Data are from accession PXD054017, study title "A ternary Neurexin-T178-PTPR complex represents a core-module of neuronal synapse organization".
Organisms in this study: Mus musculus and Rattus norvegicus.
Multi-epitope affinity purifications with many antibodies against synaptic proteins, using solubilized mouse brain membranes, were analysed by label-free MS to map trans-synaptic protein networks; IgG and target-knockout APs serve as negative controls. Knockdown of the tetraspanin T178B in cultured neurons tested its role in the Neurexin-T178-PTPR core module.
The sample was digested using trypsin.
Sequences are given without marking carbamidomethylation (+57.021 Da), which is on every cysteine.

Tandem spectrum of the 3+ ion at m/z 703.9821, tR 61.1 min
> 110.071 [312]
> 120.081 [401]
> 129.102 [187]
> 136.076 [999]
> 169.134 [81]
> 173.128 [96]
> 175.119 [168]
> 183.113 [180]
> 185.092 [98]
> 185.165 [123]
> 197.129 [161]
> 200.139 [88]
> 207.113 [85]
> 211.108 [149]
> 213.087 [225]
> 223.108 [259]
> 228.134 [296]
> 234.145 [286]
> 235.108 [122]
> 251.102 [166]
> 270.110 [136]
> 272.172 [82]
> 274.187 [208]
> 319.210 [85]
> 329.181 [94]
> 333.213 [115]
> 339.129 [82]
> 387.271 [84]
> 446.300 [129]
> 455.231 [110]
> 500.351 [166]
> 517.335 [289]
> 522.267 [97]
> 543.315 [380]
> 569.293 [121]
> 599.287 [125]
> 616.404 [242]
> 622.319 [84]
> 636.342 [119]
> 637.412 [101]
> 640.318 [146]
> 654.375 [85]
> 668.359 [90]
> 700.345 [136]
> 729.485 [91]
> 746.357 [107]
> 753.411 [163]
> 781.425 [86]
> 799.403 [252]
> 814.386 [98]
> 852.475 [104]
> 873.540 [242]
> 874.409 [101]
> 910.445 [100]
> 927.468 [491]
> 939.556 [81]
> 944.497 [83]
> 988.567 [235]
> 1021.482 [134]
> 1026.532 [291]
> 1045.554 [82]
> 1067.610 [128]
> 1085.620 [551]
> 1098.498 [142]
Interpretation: YSFDGDYGALFQSHSYPR
Confidence: 0.90
Molecular formula: C97H128N24O30 | Explained intensity: 25% | Bond coverage: 7 of 17 | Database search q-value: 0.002 | Measured neutral mass: 2108.924 Da
Annotation:
- 110.071: immonium H
- 120.081: immonium F
- 136.076: immonium Y
- 175.119: y1
- 223.108: a2
- 251.102: b2
- 272.172: y2
- 522.267: y4
- 746.357: y6
- 874.409: y7
- 1021.482: y8
Probable second peptide in the scan: LNTVAHYQVPDGSLVALVSK (3+), giving b2 228.134, y2 234.145, b3 329.181, y3 333.213, y4 446.300, y5 517.335, y6 616.404, b6 636.342, y7 729.485, y9 873.540, b8 927.468, y10 988.567, b9 1026.532, y11 1085.620